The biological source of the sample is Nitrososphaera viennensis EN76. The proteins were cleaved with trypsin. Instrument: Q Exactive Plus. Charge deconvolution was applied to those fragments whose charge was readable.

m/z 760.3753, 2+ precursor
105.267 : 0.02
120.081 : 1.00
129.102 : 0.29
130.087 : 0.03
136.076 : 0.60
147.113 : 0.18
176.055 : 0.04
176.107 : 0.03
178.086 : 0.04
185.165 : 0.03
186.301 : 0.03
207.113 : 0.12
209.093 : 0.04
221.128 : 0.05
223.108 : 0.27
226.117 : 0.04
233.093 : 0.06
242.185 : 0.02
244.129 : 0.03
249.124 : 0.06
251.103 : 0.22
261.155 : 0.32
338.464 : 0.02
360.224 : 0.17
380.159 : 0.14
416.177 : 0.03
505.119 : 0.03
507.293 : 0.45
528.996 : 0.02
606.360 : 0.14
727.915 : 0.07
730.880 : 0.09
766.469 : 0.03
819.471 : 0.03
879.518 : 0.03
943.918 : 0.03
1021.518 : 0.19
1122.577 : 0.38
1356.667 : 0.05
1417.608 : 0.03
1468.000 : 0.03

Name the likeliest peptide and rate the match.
{"YSFTSDNVVFVNK": "99%"}

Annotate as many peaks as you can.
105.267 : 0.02 unassigned
120.081 : 1.00 immonium F
129.102 : 0.29 y(1)-H2O
130.087 : 0.03 y(1)-NH3
136.076 : 0.60 immonium Y
147.113 : 0.18 y(1)
176.055 : 0.04 unassigned
176.107 : 0.03 unassigned
178.086 : 0.04 unassigned
185.165 : 0.03 unassigned
186.301 : 0.03 unassigned
207.113 : 0.12 unassigned
209.093 : 0.04 unassigned
221.128 : 0.05 internal FT-CO
223.108 : 0.27 a(2)
226.117 : 0.04 unassigned
233.093 : 0.06 b(2)-H2O
242.185 : 0.02 unassigned
244.129 : 0.03 y(2)-NH3
249.124 : 0.06 internal FT
251.103 : 0.22 b(2)
261.155 : 0.32 y(2)
338.464 : 0.02 unassigned
360.224 : 0.17 y(3)
380.159 : 0.14 b(3)-H2O
416.177 : 0.03 internal SDNV
505.119 : 0.03 unassigned
507.293 : 0.45 y(4)
528.996 : 0.02 unassigned
606.360 : 0.14 y(5)
727.915 : 0.07 unassigned
730.880 : 0.09 unassigned
766.469 : 0.03 unassigned
819.471 : 0.03 y(7)
879.518 : 0.03 unassigned
943.918 : 0.03 unassigned
1021.518 : 0.19 y(9)
1122.577 : 0.38 y(10)
1356.667 : 0.05 y(12)
1417.608 : 0.03 unassigned
1468.000 : 0.03 unassigned